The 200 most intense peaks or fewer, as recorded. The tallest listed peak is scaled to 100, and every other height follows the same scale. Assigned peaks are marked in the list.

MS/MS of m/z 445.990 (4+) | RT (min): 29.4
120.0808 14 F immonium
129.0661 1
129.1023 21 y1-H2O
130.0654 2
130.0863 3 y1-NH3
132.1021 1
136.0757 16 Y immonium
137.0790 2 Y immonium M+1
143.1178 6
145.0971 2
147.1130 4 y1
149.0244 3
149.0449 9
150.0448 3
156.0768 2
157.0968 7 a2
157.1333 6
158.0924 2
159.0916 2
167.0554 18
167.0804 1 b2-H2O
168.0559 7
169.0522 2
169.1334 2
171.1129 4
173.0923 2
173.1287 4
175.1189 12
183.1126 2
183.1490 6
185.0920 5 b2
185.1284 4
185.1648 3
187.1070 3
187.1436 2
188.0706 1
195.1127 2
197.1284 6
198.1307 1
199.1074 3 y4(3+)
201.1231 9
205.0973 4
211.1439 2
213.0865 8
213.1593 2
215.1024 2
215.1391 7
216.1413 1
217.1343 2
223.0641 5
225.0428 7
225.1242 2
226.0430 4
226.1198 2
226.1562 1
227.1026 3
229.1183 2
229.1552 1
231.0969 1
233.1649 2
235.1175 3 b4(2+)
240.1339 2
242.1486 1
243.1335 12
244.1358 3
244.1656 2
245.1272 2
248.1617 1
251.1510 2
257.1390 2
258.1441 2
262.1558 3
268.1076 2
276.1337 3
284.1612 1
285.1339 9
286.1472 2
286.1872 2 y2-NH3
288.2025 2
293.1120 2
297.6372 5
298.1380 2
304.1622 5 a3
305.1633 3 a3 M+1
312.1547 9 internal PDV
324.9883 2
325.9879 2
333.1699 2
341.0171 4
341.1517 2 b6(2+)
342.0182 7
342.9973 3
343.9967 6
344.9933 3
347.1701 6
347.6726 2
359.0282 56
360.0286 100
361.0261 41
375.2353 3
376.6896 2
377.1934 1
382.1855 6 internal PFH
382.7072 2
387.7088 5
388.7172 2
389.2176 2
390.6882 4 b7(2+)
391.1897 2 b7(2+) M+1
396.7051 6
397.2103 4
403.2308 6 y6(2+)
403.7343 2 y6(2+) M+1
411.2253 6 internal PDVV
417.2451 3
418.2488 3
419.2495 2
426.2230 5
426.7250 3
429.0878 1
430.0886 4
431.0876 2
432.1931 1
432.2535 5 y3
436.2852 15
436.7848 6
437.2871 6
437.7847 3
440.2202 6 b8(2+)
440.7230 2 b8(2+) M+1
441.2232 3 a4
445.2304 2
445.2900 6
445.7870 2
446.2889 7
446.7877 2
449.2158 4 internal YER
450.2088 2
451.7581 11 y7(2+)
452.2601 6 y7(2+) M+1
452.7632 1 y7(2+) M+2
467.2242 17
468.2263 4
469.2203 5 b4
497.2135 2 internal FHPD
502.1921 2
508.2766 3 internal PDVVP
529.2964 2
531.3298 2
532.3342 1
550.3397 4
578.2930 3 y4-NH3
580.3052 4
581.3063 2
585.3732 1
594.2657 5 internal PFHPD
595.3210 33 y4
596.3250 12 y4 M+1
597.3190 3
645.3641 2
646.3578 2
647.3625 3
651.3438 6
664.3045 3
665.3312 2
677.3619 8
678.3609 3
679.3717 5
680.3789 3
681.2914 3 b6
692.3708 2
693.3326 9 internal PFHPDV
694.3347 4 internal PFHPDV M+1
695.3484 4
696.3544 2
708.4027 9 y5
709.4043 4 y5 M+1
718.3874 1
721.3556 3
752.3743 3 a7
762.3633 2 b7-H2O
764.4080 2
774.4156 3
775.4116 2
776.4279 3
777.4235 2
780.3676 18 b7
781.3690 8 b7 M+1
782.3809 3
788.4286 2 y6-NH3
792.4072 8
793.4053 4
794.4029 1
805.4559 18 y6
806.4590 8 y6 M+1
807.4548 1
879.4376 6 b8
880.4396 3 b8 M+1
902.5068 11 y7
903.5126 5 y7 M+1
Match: SPFHPDVVPPIYERK
ID confidence: almost certain, 99%
Close rivals: none
Formula: C84H125N21O22 | Share of listed intensity explained: 33% | Cleavages seen: 10 of 14 | Source protein: Oxysterol-binding protein (AA0117_g12175, A0A177DA65) | Observed mass: 1779.931 Da

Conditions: Sample conditions: organism: Alternaria alternata; material: resting conidia. Protease: trypsin. The measurements were made on Q Exactive.